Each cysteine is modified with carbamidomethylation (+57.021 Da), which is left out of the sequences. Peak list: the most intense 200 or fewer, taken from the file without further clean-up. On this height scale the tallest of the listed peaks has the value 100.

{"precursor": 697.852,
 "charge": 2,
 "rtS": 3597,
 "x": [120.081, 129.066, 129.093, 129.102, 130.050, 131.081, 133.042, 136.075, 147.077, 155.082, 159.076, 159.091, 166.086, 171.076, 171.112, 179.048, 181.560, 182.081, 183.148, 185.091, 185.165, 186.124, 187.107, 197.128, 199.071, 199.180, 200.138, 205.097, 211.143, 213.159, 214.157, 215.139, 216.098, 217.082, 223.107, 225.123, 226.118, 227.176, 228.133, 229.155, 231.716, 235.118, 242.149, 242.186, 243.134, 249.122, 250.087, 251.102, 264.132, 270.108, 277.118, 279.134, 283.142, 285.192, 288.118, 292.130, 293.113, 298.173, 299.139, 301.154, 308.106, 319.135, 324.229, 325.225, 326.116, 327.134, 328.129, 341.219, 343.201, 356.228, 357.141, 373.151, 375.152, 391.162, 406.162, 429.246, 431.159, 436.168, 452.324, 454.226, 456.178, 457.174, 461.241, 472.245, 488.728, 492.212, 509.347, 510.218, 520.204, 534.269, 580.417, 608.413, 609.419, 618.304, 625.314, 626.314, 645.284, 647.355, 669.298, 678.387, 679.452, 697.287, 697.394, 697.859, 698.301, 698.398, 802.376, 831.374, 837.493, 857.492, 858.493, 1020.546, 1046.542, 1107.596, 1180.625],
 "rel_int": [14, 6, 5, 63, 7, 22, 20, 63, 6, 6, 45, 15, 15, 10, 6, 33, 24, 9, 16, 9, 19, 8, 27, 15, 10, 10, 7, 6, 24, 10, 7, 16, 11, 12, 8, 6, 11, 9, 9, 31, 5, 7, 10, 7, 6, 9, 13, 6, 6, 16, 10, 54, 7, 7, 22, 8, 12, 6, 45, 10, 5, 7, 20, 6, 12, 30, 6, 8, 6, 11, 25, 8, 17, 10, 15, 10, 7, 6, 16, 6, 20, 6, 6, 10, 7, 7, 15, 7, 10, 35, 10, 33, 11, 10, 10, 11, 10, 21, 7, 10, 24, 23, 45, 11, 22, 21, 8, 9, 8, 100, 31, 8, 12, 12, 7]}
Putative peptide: SAESYPIIKGVAC
Conf.: confident
Mods: only the fixed ones
Formula: C61H99N15O20S
Calculated mass: 1393.6912 Da
Matched intensity: 37%
Backbone bonds with an ion: 9 of 12
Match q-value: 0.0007
Species: Homo sapiens
Termini: one end was not made by the enzyme
Matched peaks:
857.492 → y8
136.075 → imm Y
159.076 → b2
534.269 → y5
179.048 → y1
608.413 → int(PIIKGV)
858.493 → y8 M+1
357.141 → b4-H2O
288.118 → b3
131.081 → a2
647.355 → y6
324.229 → int(PII)
133.042 → imm C(cam)
375.152 → b4
452.324 → int(PIIK)
270.108 → b3-H2O
509.347 → int(PIIKG)
250.087 → y2
1046.542 → b10
1107.596 → y10
609.419 → int(PIIKGV) M+1
356.228 → int(KGVA)
520.204 → b5-H2O
429.246 → y8++
228.133 → int(GVA)
1020.546 → y9
285.192 → int(KGV)
461.241 → int(SYPI)

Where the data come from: Organism of origin: Homo sapiens. Sarkosyl-insoluble, pronase-treated TDP-43 filaments dissolved in HFIP, reduced, alkylated, chymotrypsin-digested, STAGE-tip fractionated; nanoLC C18 (HSS T3) on Orbitrap Eclipse, DDA HCD MS2. The peptides result from digestion with chymotrypsin. Instrument = Orbitrap Eclipse; fragmentation = HCD.